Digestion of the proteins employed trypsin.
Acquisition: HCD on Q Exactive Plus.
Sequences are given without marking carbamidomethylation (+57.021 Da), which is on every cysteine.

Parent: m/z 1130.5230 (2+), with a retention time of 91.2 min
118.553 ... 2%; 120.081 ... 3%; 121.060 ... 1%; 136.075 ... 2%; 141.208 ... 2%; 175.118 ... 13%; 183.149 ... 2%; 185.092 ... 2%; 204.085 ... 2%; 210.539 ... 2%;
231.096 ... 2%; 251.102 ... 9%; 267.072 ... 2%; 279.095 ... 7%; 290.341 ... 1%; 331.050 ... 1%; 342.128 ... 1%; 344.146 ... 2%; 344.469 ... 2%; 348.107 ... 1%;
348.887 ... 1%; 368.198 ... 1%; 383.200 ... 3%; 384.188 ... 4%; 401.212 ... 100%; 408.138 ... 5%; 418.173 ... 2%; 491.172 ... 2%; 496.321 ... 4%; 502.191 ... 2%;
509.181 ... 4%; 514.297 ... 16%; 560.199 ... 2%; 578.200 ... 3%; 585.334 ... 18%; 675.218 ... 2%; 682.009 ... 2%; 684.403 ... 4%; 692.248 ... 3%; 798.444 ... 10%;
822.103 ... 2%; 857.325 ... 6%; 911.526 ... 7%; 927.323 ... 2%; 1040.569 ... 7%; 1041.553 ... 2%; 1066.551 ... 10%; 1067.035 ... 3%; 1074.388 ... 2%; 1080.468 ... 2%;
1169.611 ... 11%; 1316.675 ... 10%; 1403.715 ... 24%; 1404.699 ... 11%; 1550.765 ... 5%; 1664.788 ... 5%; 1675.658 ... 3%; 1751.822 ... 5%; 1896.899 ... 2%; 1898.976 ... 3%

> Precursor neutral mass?
Taking the proton mass 1.00728 off the m/z and then multiplying by 2 gives 2259.031 Da.

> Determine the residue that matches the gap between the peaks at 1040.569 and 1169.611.
The peaks are 129.042 apart, matching glutamate (E) with residue mass 129.043.

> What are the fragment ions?
175.12 = y1, 401.21 = y3, 514.30 = y4, 585.33 = y5, 684.40 = y6, 798.44 = y7, 911.53 = y8, 1040.57 = y9, 1169.61 = y10, 1316.68 = y11, 1403.72 = y12, 1550.77 = y13, 279.10 = b2, 408.14 = b3, 509.18 = b4, 857.33 = b7, 383.20 = y3-H2O, 384.19 = y3-NH3, 491.17 = b4-H2O, 578.20 = b5-H2O, 692.25 = b6-H2O, 927.32 = b8-NH3, 1074.39 = b9-NH3, 251.10 = a2, 231.10 = internal ET, 120.08 = Imm-F, 136.08 = Imm-Y

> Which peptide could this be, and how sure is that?
DYETSNFSFEELNVAIPER (prob. 99%)